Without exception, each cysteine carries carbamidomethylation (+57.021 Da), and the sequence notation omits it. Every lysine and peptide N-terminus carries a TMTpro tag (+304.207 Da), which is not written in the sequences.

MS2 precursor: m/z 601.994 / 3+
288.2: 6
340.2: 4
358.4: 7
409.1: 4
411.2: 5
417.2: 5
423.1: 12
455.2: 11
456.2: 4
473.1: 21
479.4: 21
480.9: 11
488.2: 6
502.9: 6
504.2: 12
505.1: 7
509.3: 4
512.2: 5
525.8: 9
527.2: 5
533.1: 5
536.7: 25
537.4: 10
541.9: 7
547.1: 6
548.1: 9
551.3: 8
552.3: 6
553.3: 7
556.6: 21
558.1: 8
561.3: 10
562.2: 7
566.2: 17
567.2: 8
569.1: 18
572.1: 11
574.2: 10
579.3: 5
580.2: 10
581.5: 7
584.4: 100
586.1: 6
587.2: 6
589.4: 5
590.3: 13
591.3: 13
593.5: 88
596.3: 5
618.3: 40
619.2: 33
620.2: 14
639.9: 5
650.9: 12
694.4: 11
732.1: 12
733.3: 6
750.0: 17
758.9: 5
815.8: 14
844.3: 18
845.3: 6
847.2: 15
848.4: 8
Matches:
* LEAPELDLDSELR (99%)
Monoisotopic mass: 1802.9586 Da
Bonds covered: 8 of 12
Taxon: Homo sapiens
Measured neutral mass: 1802.960 Da
Fragment ions:
288.2	y2+
417.2	y3+
504.2	y4+
619.2	y5+
847.2	y7+
480.9	y8++
618.3	b3+
844.3	b5+
479.4	b6++
650.9	b9++
694.4	b10++
758.9	b11++
815.8	b12++
584.4	b8-H2O++
750.0	b11-H2O++
590.3	a3+
593.5	b8++ or y10++
620.2	y5+ isotope
845.3	b5+ isotope
848.4	y7+ isotope

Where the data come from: Sampled organism(s): Homo sapiens. Digestion: trypsin. Instrument = Orbitrap Fusion Lumos; fragmentation = CID. Fragments were measured at unit resolution, so match them within 0.5 m/z.